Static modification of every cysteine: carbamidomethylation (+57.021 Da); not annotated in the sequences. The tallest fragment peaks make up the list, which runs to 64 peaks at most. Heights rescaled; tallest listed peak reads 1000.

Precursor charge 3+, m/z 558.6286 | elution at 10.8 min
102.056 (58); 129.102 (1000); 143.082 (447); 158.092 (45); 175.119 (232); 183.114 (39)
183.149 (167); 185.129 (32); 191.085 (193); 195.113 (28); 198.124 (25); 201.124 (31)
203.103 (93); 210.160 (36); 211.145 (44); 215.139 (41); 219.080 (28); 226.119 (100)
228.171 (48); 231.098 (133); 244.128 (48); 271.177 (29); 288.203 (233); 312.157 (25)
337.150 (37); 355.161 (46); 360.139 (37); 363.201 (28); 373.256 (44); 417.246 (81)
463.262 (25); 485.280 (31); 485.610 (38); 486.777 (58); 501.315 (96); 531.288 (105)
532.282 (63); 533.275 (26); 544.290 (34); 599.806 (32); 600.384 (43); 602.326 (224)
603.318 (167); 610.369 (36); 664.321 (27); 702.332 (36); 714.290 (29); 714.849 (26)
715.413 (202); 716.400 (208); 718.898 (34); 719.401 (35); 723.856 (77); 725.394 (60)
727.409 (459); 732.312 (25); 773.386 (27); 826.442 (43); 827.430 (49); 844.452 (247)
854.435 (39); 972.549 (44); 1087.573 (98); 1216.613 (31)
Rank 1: KVTEEN(+0.98)KELANELR
Match probability: 99%
Modifications: deamidation on N6; Formula: C70H120N20O27; Monoisotopic mass: 1672.8632 Da; Precursor mass error: +0.5 ppm; Intensity explained: 36%; From protein: Thrombospondin-1 (THBS1, P07996); Precursor neutral mass: 1672.864 Da; Residues whose order the peaks leave open: T3-E4
Fragment annotation:
immonium E 102.056
y1-NH3 158.092
y1 175.119
b2-H2O 210.160
b2-NH3 211.145
b2 228.171
y2-NH3 271.177
y2 288.203
internal TEE 360.139
y3 417.246
y8²⁺ 486.777
y4 531.288
y9²⁺ 544.290
y10-H2O²⁺ 599.806
y5 602.326
y11-H2O²⁺ 664.321
b6 702.332
y12-H2O²⁺ 714.849
y6 715.413
y12²⁺ 723.856
y13²⁺ 773.386
y7-H2O 826.442
y7-NH3 827.430
y7 844.452
y8 972.549
y9 1087.573
y10 1216.613

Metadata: In terms of species, the sample is from Homo sapiens. Recorded for this sample: strain: HUVEC (primary human umbilical vein endothelial cells); treatment: untreated; method: shotgun LC-MS/MS, Q Exactive. The protein sample was treated with trypsin for digestion. The spectra were recorded with HCD fragmentation.